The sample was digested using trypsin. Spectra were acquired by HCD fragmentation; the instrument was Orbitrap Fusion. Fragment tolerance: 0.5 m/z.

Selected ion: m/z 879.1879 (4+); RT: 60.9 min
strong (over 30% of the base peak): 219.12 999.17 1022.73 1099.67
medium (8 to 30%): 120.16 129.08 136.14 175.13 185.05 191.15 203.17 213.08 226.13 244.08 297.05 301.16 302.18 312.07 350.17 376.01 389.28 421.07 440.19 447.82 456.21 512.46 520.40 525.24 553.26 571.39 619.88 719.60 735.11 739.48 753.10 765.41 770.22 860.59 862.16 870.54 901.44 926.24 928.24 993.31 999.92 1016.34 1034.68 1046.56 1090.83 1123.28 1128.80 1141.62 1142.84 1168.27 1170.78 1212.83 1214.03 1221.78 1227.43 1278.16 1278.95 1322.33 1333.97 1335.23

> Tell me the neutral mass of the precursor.
From (m/z − 1.00728) × 4 we get 3512.722 Da.

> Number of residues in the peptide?
It contains 33 residues.

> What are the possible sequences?
1. FAMVAPDVQIEDGKGTILISSEAGETDANNHRK [0.99]

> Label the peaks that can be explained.
999.17 y28+++ | 1022.73 y29+++ | 1099.67 y21++ | 219.12 b2 | 129.08 y1-H2O | 350.17 b3 | 1034.68 b20-H2O++ | 191.15 a2 | 1221.78 y23++ | 1142.84 b22-H2O++ | 1212.83 y11 or y23-H2O++ | 928.24 y17++ or y26+++ | 739.48 y6 | 440.19 y3 | 120.16 immonium F | 1278.16 y24++ | 1141.62 y10 | 571.39 y10++ | 520.40 b5

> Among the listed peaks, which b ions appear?
b2, b3 and b5.

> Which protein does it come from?
SUMO-activating enzyme subunit 2-A (uba2-a, Q642Q1), residues 471 to 503; the same sequence is also encoded elsewhere (other genes: 1).

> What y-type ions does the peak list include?
y3, y6, y10, y21, y23, y24, y28 and y29.

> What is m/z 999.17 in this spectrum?
Assignment for m/z 999.17: y28+++, i.e. the last 28 residues (PDVQIEDGKGTILISSEAGETDANNHRK), charge 3+.